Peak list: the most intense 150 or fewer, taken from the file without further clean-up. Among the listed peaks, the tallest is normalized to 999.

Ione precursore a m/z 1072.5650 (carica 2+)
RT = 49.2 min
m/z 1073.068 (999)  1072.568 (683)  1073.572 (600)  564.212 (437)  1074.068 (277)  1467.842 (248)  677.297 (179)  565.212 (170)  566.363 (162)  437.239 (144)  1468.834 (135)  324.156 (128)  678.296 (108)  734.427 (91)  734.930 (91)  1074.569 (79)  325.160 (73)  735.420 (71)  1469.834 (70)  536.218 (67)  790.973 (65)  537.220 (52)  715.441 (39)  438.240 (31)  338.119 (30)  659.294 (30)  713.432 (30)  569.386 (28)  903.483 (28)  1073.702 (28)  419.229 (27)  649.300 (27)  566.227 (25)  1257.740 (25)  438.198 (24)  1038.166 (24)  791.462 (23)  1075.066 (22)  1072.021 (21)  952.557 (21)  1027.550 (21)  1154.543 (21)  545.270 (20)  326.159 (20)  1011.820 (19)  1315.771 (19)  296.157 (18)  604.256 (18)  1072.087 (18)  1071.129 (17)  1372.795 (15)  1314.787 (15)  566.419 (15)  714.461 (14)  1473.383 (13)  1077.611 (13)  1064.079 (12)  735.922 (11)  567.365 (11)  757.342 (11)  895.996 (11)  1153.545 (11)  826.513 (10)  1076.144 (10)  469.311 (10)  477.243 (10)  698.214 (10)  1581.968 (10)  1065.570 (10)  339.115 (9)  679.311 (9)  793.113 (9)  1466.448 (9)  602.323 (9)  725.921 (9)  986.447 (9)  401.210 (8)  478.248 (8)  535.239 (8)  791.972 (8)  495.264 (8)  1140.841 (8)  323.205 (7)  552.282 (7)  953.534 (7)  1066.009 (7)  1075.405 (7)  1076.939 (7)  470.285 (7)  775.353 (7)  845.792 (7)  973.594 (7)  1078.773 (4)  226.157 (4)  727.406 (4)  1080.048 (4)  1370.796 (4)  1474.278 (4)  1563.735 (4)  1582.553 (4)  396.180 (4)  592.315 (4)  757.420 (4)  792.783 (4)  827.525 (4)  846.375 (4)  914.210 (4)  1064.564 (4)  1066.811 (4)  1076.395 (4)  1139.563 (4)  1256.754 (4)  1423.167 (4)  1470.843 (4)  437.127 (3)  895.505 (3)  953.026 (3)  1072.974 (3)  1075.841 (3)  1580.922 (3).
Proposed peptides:
  C[Pyro-carbamidomethyl]PPPELPGGPSVFIFPPKPK	40%
Neutral mass: 2143.115 Da
Assigned peaks: 469.311: y4; 566.363: y5 +P; 713.432: y6 +F; 826.513: y7 +I; 973.594: y8 +F; 1256.754: y11 +PSV; 1370.796: y13 +GG; 1467.842: y14 +P; 734.427: y14²⁺; 1580.922: y15 +L; 790.973: y15²⁺; 952.557: y18²⁺ +PPE; 338.119: b3 +C[Pyro-carbamidomethyl]PP; 564.212: b5 +PE; 677.297: b6 +L; 226.157: y2-H2O; 725.921: y14-NH3²⁺; 895.505: y17-NH3²⁺; 659.294: b6-H2O; 1153.545: b12-H2O; 536.218: a5; 649.300: a6; 1072.568: prec²⁺; 324.156: internal PPE; 437.239: internal PPEL; 438.240: internal PPEL iso1; 565.212: b5 iso1; 567.365: y5 iso1; 678.296: b6 iso1; 734.930: y14²⁺ iso1; 1073.068: prec²⁺ iso1; 1073.572: prec²⁺ iso2; 1074.068: prec²⁺ iso3; 1468.834: y14 iso1; 1469.834: y14 iso2; 1470.843: y14 iso3

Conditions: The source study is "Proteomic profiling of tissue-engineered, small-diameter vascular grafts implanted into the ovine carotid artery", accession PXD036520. Sample organism: Ovis aries. Proteomic profiling of biodegradable small-diameter tissue-engineered vascular grafts explanted from the sheep carotid artery after long-term implantation, to find molecular signatures of graft remodelling or failure. Grafts are compared with intact contralateral carotid arteries from the same animals. Proteolysis: trypsin. The spectra were recorded on timsTOF Pro.